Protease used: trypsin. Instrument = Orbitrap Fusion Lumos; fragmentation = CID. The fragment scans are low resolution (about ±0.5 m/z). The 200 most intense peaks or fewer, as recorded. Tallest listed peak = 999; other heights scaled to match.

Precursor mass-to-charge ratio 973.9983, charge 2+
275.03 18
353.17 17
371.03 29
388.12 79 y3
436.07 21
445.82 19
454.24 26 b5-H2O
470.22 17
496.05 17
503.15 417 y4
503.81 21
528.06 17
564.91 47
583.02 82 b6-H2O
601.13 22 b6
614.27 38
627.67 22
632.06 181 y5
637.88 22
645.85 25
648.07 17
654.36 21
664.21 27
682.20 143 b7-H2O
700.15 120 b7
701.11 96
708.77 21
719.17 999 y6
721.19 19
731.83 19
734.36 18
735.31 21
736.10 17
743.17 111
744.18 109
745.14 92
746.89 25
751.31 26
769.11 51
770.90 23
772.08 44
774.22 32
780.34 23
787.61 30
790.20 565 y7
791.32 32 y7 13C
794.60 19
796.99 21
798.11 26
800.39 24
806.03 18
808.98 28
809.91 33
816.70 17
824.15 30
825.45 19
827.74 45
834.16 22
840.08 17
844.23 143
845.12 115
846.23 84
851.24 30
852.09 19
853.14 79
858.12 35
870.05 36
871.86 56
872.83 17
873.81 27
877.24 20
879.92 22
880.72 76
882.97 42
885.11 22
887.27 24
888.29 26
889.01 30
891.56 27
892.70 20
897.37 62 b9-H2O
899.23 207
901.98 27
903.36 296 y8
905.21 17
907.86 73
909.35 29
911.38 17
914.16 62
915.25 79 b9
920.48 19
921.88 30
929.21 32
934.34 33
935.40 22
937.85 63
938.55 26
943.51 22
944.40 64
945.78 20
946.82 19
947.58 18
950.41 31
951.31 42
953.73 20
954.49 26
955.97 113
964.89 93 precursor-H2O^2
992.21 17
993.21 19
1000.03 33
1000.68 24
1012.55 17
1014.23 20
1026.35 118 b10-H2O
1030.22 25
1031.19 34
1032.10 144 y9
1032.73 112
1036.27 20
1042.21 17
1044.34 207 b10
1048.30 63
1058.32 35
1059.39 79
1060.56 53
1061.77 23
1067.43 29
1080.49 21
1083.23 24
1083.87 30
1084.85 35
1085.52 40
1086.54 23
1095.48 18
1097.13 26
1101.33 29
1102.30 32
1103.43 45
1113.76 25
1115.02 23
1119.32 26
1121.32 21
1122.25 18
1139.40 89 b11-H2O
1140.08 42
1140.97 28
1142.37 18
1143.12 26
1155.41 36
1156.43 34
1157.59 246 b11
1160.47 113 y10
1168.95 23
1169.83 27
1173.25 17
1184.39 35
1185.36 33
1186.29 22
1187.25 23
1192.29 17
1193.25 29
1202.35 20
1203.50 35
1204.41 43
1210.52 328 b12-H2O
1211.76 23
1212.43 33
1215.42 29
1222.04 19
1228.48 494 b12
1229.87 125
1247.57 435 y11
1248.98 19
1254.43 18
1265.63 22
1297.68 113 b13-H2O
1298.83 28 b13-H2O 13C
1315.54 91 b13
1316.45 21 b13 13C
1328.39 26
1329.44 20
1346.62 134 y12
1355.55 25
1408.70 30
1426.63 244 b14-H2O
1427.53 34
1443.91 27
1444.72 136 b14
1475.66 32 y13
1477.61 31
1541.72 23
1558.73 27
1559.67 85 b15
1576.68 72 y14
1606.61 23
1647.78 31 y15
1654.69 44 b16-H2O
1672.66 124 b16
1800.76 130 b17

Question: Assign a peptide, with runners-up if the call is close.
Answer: SVIATEVSQELASEDIQK (very high)